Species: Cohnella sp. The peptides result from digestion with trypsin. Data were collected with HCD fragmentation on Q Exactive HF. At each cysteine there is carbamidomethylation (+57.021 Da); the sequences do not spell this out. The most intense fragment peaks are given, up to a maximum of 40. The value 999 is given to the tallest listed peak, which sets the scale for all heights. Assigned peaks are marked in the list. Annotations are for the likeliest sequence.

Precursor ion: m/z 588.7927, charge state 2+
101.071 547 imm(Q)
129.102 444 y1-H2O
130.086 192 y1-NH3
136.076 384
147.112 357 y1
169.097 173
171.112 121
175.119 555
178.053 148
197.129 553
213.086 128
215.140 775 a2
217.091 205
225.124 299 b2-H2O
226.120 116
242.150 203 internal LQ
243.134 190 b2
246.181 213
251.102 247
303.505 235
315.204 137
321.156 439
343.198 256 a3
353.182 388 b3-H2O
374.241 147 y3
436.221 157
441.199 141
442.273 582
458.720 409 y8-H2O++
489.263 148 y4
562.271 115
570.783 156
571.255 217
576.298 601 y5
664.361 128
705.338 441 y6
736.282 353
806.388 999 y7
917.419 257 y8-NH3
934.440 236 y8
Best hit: ELQTESDNLK
Confidence: very strong
Modified residues: none
Formula: C48H81N13O21
Theoretical neutral mass: 1175.5670 Da
Precursor error: +3.3 ppm
Matched intensity: 56%
Cleavages seen: 7 of 9
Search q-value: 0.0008
From protein: Serine--tRNA ligase (serS, A0ABT6TR63)
Position in protein: 40-49
Precursor neutral mass: 1175.571 Da
Residues whose order the peaks leave open: E1-L2, N8-L9